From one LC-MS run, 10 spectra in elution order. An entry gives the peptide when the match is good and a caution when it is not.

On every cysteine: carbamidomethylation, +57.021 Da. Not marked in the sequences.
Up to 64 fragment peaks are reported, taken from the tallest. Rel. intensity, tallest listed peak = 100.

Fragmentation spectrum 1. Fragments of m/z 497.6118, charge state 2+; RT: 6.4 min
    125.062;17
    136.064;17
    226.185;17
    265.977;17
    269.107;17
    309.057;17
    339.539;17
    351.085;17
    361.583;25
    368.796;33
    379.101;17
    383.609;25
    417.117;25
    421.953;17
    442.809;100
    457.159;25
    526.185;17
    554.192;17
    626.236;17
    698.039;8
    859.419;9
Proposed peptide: no reliable match

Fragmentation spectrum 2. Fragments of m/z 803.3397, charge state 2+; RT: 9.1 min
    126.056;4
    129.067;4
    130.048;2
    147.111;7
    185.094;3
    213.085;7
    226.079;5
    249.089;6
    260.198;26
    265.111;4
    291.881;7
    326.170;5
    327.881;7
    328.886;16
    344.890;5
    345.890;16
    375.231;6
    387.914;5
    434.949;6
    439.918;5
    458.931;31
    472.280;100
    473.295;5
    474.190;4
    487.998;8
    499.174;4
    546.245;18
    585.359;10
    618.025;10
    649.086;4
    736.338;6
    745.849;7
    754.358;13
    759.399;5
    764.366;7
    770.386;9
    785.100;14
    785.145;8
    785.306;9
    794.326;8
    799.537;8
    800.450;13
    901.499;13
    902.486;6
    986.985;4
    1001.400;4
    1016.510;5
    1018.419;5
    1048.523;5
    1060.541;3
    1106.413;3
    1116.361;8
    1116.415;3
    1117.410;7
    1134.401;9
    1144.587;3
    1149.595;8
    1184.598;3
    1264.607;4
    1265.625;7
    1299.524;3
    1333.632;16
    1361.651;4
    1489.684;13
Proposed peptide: SSS(+79.97)DTM(+15.99)TNTLPDLK - 0.55; or S(+79.97)SSDTM(+15.99)TNTLPDLK - 0.25; or SS(+79.97)SDTM(+15.99)TNTLPDLK - 0.20
The site of the modification is ambiguous.
Ion assignments for the first candidate:
147.111: y1 +K
260.198: y2 +L
375.231: y3 +D
472.280: y4 +P
585.359: y5 +L
800.450: y7 +NT
901.499: y8 +T
1048.523: y9 +M(+15.99)
1149.595: y10 +T
1264.607: y11 +D
1134.401: b10
1333.632: y12-H3PO4
754.358: precursor-H3PO4 2+
794.326: precursor-H2O 2+
213.085: PD internal
249.089: TM(+15.99) internal
326.170: LPD internal

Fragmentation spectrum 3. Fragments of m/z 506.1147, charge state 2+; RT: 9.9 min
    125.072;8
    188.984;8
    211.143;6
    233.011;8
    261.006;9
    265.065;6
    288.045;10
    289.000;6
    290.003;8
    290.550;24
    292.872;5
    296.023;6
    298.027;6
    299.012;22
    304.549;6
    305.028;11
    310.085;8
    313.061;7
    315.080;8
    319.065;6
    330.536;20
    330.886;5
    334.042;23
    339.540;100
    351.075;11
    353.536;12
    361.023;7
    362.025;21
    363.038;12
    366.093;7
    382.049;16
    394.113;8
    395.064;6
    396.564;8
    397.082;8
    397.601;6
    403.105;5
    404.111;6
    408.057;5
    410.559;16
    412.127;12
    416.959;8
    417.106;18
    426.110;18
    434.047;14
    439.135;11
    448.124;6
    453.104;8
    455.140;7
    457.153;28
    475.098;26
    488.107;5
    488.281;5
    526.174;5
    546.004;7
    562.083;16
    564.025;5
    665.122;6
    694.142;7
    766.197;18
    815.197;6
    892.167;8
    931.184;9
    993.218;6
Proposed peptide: no peptide assigned

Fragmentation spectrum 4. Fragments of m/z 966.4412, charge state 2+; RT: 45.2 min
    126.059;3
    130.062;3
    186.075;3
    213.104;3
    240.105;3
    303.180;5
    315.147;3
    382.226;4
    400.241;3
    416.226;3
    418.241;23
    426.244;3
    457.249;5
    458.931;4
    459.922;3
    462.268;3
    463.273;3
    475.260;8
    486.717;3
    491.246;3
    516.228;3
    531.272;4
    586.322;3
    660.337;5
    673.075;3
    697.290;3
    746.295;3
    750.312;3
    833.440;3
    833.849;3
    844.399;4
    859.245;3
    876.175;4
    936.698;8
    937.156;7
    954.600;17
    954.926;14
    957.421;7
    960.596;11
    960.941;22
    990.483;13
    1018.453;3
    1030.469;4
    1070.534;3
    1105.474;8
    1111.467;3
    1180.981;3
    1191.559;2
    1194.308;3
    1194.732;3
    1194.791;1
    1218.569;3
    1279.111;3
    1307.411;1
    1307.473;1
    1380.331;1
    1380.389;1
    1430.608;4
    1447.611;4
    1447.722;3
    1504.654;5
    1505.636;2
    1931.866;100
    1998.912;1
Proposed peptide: none found

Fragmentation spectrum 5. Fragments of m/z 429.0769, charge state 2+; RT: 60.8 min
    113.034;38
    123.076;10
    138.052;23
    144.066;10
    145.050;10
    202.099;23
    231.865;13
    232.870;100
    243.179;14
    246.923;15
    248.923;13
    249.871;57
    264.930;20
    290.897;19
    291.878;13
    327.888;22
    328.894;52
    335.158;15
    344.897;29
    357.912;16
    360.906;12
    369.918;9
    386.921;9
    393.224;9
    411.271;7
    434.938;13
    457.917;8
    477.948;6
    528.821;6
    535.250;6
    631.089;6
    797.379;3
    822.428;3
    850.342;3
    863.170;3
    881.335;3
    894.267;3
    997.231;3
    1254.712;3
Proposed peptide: no reliable match

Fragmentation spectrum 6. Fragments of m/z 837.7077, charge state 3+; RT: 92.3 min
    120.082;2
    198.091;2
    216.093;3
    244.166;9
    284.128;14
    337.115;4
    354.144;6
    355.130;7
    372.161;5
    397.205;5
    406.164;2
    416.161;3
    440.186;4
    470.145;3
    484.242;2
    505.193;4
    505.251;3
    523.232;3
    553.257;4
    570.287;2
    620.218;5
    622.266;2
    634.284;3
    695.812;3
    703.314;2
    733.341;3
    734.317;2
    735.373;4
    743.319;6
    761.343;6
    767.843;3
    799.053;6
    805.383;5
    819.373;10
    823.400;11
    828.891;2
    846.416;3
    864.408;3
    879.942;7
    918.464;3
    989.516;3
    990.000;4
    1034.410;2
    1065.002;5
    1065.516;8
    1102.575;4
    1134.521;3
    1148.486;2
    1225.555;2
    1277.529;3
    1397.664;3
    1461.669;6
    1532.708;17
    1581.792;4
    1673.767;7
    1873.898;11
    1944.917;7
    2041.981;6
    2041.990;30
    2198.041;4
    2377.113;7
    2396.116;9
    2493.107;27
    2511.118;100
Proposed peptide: QSS(+79.97)SPADLLAAINEREDEM(+15.99)NPK - 0.45; or QSSS(+79.97)PADLLAAINEREDEM(+15.99)NPK - 0.30; or QS(+79.97)SSPADLLAAINEREDEM(+15.99)NPK - 0.20
The site of the modification is ambiguous.
Ion assignments for the first candidate:
244.166: y2 +PK
505.251: y4 +M(+15.99)N
634.284: y5 +E
1277.529: y10
695.812: y11 2+ +I
1461.669: y12 +A
1532.708: y13 +A
823.400: y14 2+ +L
879.942: y15 2+ +L
1873.898: y16 +D
1944.917: y17 +A
2041.990: y18 +P
1065.002: y19 2+ +S
570.287: y5-CH4SO
1397.664: y12-CH4SO
1581.792: y14-CH4SO
2198.041: y20-H3PO4
198.091: b2-H2O
620.218: b6-H2O
2511.118: precursor
397.205: PADL internal

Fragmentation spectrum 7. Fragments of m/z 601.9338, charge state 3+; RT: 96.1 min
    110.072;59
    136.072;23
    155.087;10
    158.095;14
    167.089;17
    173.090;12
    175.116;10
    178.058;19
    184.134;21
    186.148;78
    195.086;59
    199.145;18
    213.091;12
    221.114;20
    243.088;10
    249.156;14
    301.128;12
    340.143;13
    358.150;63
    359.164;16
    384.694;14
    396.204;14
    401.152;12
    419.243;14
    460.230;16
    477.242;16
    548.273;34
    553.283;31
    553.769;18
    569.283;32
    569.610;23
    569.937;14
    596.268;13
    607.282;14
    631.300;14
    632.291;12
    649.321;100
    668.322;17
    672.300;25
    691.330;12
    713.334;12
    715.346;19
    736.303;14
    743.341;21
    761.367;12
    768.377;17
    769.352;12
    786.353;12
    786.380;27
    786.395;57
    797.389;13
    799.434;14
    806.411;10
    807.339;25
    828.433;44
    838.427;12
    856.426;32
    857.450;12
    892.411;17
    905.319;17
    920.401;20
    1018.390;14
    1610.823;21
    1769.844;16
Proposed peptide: RM(+15.99)S(+79.97)SFEALHTATNSR - 0.50; or RM(+15.99)SS(+79.97)FEALHTATNSR - 0.50
The site of the modification is ambiguous.
Ion assignments for the first candidate:
175.116: y1 +R
477.242: y4 +TNS
548.273: y5 +A
649.321: y6 +T
786.380: y7 +H
905.319: b7
1018.390: b8 +L
158.095: y1-NH3
359.164: y3-NH3
631.300: y6-H2O
632.291: y6-NH3
768.377: y7-H2O
769.352: y7-NH3
384.694: y7-H2O 2+
736.303: b6-H3PO4
807.339: b7-H3PO4
569.283: precursor-H3PO4 3+
596.268: precursor-NH3 3+
110.072: immonium H

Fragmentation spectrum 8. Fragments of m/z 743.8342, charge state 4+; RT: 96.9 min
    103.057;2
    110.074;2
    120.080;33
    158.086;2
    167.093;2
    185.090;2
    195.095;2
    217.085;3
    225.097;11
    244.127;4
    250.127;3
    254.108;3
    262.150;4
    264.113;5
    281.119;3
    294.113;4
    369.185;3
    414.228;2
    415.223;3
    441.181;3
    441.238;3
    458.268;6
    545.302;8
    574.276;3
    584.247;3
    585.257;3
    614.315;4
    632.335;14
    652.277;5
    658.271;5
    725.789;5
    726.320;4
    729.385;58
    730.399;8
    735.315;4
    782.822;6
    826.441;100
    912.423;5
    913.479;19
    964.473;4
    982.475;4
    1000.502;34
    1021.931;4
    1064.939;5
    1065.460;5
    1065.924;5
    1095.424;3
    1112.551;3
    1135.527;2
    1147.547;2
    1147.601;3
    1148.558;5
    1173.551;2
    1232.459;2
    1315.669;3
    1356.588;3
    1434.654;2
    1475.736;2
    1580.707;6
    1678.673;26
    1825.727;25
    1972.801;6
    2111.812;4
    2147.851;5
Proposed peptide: SHS(+79.97)FGGGGSAGLHAFNNFFSSPPSSPVSR - 0.55; or SHSFGGGGS(+79.97)AGLHAFNNFFSSPPSSPVSR - 0.35; or S(+79.97)HSFGGGGSAGLHAFNNFFSSPPSSPVSR - 0.05
The site of the modification is ambiguous.
Ion assignments for the first candidate:
262.150: y2 +SR
458.268: y4 +PV
545.302: y5 +S
632.335: y6 +S
729.385: y7 +P
826.441: y8 +P
913.479: y9 +S
1000.502: y10 +S
225.097: b2 +SH
1095.424: b12
725.789: b15 2+ +HAF
782.822: b16 2+ +N
1678.673: b17 +N
1825.727: b18 +F
1972.801: b19 +F
658.271: b19 3+
441.238: y4-NH3
614.315: y6-H2O
441.181: b4-H3PO4
1580.707: b17-H3PO4
1064.939: b21-H2O 2+
185.090: SP internal
110.074: immonium H
120.080: immonium F

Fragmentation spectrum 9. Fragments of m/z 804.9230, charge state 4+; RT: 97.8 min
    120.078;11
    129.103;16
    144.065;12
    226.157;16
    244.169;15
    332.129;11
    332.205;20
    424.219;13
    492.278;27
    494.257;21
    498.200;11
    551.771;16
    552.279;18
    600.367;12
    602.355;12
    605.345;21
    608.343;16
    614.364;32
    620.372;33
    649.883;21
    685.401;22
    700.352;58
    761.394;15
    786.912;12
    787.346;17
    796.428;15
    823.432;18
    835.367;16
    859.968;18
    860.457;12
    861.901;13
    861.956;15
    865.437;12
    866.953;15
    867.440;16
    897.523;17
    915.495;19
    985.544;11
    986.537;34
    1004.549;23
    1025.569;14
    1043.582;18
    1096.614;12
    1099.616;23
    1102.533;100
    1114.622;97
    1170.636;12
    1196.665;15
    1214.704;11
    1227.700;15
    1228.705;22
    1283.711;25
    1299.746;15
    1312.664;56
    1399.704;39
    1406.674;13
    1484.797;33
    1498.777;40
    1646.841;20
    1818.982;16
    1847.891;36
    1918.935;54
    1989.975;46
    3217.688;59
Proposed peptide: KPPPVTPPTQAIAADSFVSPLPGIHSISS(+79.97)PK - 0.75; or KPPPVTPPTQAIAADSFVSPLPGIHSIS(+79.97)SPK - 0.25
The site of the modification is ambiguous.
Ion assignments for the first candidate:
244.169: y2 +PK
498.200: y4 +SS(+79.97)
835.367: y7 +HSI
1102.533: y10 +PGI
551.771: y10 2+
1312.664: y12 +PL
1399.704: y13 +S
700.352: y13 2+
1498.777: y14 +V
823.432: y15 2+ +F
866.953: y16 2+ +S
1847.891: y17 +D
1918.935: y18 +A
1989.975: y19 +A
226.157: b2 +KP
620.372: b6
1043.582: b10
1114.622: b11 +A
1227.700: b12 +I
614.364: b12 2+
649.883: b13 2+ +A
685.401: b14 2+ +A
1484.797: b15 +D
859.968: b17 2+ +SF
129.103: y1-H2O
1004.549: y10-H3PO4
1214.704: y12-H3PO4
602.355: b6-H2O
897.523: b9-H2O
1025.569: b10-H2O
1096.614: b11-H2O
605.345: b12-H2O 2+
424.219: PPTQ internal
608.343: PPTQAI internal
120.078: immonium F
1228.705: b12 M+1

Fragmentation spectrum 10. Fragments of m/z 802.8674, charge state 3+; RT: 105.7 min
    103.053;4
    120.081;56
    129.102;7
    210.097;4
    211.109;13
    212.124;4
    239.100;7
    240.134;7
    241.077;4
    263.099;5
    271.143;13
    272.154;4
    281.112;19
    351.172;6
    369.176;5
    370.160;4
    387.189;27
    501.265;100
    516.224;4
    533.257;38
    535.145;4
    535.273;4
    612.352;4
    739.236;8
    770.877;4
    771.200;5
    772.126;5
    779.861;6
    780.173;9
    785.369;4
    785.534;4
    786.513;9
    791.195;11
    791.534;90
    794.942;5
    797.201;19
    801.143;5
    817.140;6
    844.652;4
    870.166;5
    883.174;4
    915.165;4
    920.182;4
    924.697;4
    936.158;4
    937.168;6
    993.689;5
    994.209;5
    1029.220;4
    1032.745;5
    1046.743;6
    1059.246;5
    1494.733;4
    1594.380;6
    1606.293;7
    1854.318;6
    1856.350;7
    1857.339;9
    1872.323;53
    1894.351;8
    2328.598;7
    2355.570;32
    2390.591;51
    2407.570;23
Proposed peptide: unknown

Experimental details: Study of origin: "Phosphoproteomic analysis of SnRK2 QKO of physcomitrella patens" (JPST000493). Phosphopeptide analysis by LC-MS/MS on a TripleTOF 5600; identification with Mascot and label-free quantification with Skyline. Sample details: organism: Physcomitrella patens. Digest: trypsin. Which instrument? TripleTOF 5600.